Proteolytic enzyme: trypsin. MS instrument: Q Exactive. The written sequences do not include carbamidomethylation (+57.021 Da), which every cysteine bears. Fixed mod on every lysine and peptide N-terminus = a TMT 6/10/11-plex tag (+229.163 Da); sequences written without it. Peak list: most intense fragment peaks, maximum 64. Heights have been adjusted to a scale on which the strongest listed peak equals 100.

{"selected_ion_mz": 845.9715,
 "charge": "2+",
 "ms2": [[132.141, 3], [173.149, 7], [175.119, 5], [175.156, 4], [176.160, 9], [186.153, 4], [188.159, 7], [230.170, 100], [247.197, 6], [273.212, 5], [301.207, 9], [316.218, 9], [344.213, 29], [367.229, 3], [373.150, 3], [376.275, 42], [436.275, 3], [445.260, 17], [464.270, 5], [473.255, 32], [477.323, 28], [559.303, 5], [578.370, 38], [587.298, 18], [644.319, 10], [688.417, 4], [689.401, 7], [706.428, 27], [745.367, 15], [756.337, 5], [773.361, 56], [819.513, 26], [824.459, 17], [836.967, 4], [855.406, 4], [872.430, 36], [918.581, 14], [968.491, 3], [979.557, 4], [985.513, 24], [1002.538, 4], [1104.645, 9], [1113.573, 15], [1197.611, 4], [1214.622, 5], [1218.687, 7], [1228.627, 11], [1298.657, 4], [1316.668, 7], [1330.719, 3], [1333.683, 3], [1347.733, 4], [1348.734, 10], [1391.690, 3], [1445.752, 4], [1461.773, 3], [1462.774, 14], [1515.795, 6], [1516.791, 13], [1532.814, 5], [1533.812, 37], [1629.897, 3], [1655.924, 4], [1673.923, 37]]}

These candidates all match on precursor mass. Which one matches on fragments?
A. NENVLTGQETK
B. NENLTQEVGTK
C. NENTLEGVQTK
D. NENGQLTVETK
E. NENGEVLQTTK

E - NENGEVLQTTK.

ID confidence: very strong
Matched peaks:
- y1 +K, 376.275
- y2 +T, 477.323
- y3 +T, 578.370
- y4 +Q, 706.428
- y5 +L, 819.513
- y6 +V, 918.581
- y8 +GE, 1104.645
- y9 +N, 1218.687
- y10 +E, 1347.733
- b1 +N, 344.213
- b2 +E, 473.255
- b3 +N, 587.298
- b4 +G, 644.319
- b5 +E, 773.361
- b6 +V, 872.430
- b7 +L, 985.513
- b8 +Q, 1113.573
- b9 +T, 1214.622
- y4-H2O, 688.417
- y4-NH3, 689.401
- b5-NH3, 756.337
- b6-NH3, 855.406
- b7-NH3, 968.491
- a1, 316.218
- a2, 445.260
- a3, 559.303
- a5, 745.367
- parent-H2O 2+, 836.967
- whole tag, 230.170